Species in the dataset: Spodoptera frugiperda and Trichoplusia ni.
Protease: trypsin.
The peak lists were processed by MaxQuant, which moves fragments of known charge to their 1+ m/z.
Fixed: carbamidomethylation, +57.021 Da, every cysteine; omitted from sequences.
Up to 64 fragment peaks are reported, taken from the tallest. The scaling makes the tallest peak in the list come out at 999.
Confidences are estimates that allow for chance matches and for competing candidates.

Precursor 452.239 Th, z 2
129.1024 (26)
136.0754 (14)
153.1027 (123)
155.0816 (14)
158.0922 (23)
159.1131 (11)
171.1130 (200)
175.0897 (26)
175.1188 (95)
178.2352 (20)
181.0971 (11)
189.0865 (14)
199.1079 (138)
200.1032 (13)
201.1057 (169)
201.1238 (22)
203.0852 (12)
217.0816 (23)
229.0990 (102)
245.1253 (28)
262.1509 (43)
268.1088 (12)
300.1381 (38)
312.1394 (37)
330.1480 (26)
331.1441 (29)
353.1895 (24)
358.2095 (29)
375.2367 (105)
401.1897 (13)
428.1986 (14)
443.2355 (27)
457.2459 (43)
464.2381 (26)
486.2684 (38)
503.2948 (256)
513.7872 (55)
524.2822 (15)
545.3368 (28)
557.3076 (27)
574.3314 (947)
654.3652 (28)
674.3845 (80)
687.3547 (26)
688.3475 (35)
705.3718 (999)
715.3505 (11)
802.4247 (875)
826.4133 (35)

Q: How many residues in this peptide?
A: Residue count: 8.

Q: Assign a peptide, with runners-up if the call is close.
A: TPMAQLSR (prob. 99%)

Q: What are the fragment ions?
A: y1 (175.1188), y2 (262.1509), y3 (375.2367), y4 (503.2948), y5 (574.3314), y6 (705.3718), y6^2 (353.1895), y7 (802.4247), b2 (199.1079), b3 (330.1480), b4 (401.1897), y1-17 (158.0922), y2-17 (245.1253), y3-17 (358.2095), y4-17 (486.2684), y5-17 (557.3076), y6-18 (687.3547), y6-17 (688.3475), b2-18 (181.0971), b3-18 (312.1394), a2 (171.1130), prec-18^2 (443.2355), int MA-28 (175.0897), int AQ (200.1032), int PM-28 (201.1057), int LS (201.1238), int MA (203.0852), int PM (229.0990), int PMA (300.1381), int MAQ (331.1441), int PMAQ (428.1986)